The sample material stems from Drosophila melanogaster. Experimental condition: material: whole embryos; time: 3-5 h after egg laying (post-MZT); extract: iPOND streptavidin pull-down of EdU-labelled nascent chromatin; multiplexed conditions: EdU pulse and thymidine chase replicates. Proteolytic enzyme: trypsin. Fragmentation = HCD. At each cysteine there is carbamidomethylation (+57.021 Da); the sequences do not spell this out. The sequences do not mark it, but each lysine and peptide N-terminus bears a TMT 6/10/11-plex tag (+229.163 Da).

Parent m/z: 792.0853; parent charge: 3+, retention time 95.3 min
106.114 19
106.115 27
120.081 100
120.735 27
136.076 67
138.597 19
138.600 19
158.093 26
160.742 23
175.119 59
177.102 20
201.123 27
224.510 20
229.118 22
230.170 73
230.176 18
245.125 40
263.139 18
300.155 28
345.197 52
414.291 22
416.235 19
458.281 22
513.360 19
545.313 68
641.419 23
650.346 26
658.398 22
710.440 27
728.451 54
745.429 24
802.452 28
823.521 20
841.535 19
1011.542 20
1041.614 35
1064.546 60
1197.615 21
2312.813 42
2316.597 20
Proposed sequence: DLSLSGFDLGEYVVISSTSR
Estimated probability: 99%
Alternative assignments: none found
Mods: only the fixed ones
Chemical formula: C102[13C]4H169N24[15N]O36
Calculated mass: 2373.2267 Da
Error: +3.1 ppm
Intensity explained: 63%
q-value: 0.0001
Precursor neutral mass: 2373.234 Da
Labelled peaks: 120.081 is imm F | 136.076 is imm Y | 158.093 is y1-NH3 | 175.119 is y1 | 201.123 is internal LS | 229.118 is internal DL | 230.170 is intact tag | 245.125 is y2-NH3 | 263.139 is internal YV | 300.155 is internal LGE | 345.197 is b1 | 416.235 is y8-NH3++ | 458.281 is b2 | 545.313 is b3 | 650.346 is y6 | 658.398 is b4 | 745.429 is b5 | 802.452 is b6 | 1011.542 is y9 | 1064.546 is b8 | 1197.615 is y11